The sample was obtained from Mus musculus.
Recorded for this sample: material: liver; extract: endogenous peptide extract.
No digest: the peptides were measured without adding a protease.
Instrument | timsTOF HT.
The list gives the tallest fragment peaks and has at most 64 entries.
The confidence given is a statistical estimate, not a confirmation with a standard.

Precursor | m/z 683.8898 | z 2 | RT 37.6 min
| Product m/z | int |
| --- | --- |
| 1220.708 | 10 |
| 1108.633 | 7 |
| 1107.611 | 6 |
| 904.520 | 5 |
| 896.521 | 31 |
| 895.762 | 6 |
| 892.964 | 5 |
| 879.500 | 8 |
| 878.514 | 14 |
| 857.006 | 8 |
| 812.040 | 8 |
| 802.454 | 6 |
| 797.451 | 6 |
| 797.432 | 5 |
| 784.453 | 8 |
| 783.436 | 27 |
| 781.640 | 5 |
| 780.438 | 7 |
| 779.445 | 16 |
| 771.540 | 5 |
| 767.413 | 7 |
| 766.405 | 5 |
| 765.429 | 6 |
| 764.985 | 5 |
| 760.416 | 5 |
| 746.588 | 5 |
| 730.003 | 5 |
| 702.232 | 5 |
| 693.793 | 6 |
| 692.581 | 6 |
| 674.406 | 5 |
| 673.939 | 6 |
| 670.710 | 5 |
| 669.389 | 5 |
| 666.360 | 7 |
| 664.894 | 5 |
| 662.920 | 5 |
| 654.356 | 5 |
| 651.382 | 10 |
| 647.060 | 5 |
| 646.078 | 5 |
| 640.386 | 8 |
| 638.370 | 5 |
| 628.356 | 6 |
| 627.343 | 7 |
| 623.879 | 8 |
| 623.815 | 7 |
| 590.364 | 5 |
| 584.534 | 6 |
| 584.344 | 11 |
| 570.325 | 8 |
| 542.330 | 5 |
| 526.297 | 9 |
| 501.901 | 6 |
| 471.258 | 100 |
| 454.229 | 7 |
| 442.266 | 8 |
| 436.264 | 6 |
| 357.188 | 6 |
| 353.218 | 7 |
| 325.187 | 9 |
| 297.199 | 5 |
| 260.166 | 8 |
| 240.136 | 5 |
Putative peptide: GVTIAQGGVLPNIQ [near certain]
Calculated mass: 1365.7616 Da | Error: +2.5 ppm | Cleavages seen: 7 of 13 | Neutral mass: 1365.765 Da
Matched peaks: 240.136 b3-H2O, 325.187 LPN internal, 353.218 b4-H2O, 442.266 b5, 454.229 y4-NH3, 471.258 y4, 542.330 a6, 570.325 b6, 584.344 y5, 627.343 b7, 666.360 b8-H2O, 765.429 b9-H2O, 766.405 b9-NH3, 783.436 b9, 797.451 y8, 878.514 b10-H2O, 879.500 b10-NH3, 896.521 b10, 1107.611 b12, 1220.708 b13